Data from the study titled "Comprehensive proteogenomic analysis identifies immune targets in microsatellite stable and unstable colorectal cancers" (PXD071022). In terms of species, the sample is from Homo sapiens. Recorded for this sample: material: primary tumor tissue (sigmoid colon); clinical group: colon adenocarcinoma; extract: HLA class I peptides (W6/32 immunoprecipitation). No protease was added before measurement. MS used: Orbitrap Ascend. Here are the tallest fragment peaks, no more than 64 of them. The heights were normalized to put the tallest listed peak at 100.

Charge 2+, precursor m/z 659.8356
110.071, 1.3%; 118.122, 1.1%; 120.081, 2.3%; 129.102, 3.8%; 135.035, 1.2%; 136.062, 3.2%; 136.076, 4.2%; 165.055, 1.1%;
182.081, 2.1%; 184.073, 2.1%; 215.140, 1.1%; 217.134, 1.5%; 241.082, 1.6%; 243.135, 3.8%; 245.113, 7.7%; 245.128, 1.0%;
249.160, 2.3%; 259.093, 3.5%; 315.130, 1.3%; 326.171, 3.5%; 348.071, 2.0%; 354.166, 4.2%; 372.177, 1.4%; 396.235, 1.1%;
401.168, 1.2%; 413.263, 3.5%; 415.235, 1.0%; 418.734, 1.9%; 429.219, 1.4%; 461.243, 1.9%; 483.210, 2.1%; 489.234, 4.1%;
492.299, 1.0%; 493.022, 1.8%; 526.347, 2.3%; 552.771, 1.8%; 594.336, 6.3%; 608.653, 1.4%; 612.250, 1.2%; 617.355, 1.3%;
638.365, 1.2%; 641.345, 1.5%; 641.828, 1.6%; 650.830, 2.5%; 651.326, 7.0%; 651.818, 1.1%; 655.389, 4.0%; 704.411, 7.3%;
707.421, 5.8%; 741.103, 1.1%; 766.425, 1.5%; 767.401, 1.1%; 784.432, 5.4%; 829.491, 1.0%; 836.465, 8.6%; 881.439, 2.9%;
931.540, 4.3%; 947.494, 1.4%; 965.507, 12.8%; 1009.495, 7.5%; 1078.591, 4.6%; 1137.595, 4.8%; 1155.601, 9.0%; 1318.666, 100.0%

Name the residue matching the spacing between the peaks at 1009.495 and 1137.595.
The peaks are 128.100 apart, matching lysine (K) with residue mass 128.095.

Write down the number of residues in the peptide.
The peptide has 10 residues.

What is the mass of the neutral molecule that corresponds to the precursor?
Taking the proton mass 1.00728 off the m/z and then multiplying by 2 gives 1317.657 Da.

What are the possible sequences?
#1 [Gln->pyro-Glu]-QEIEEIRQKY | very strong

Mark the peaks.
136.076  imm. Y
182.081  y(1)+
241.082  b(2)+
326.171  a(3)+
354.166  b(3)+
372.177  int EIE
413.263  int RQK
418.734  y(6)++
483.210  b(4)+
526.347  int IRQK
594.336  y(4)+
612.250  b(5)+
650.830  prec-H2O++
651.326  prec-NH3++
707.421  y(5)+
836.465  y(6)+
881.439  b(7)+
947.494  y(7)-H2O+
965.507  y(7)+
1009.495  b(8)+
1078.591  y(8)+
1137.595  b(9)+
1318.666  prec+

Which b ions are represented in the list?
b2, b3, b4, b5, b7, b8 and b9.

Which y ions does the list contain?
y1, y4, y5, y6, y7 and y8.

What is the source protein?
Serine/threonine-protein kinase 4 (STK4, Q13043), residues 457 to 466.